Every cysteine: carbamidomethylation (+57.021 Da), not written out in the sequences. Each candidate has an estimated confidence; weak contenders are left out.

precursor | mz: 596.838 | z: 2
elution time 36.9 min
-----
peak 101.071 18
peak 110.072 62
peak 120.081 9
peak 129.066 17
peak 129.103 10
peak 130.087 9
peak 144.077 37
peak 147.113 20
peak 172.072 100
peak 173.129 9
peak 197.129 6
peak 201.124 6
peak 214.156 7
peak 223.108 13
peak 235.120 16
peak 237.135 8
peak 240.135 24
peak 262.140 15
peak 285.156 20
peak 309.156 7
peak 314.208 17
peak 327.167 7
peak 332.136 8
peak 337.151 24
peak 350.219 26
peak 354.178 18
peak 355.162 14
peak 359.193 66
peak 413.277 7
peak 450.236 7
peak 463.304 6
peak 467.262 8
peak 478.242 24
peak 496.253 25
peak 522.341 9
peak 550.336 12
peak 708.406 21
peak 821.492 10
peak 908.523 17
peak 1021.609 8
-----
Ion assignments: {"y(1)": 147.113, "y(2)": 262.140, "y(3)": 359.193, "y(4)": 496.253, "y(6)": 708.406, "y(7)": 821.492, "y(8)": 908.523, "y(9)": 1021.609, "b(1)": 172.072, "b(2)": 285.156, "y(1)-18": 129.103, "y(1)-17": 130.087, "y(4)-18": 478.242, "b(3)-18": 354.178, "b(3)-17": 355.162, "b(4)-18": 467.262, "a(1)": 144.077, "int(LS-28)": 173.129, "int(LS)": 201.124, "int(HP)": 235.120, "int(VH)": 237.135, "int(LSI)": 314.208, "int(LVH)": 350.219, "int(SILV)": 413.277, "int(ILVH)": 463.304, "immonium Q": 101.071, "immonium H": 110.072}
Peptide call: (carb)-QLSILVHPDK, very high
Modified residues: carbamylation on the N-terminus; Intensity explained: 80%; Protein: DnaJ homolog subfamily C member 8 (DNAJC8, O75937); Residues: 79-88; Taxon: Homo sapiens; Neutral mass: 1191.661 Da; Order taken from the database: L5-V6

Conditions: The sample originates from Homo sapiens. Sample conditions: clinical group: histologically normal; time: adult; material: monocytes; extract: basic reversed-phase peptide fractionation; method: basic reversed-phase fractionation, LTQ Orbitrap Velos; fraction: 24. For digestion, trypsin was used. Tandem mass spectra were obtained by HCD.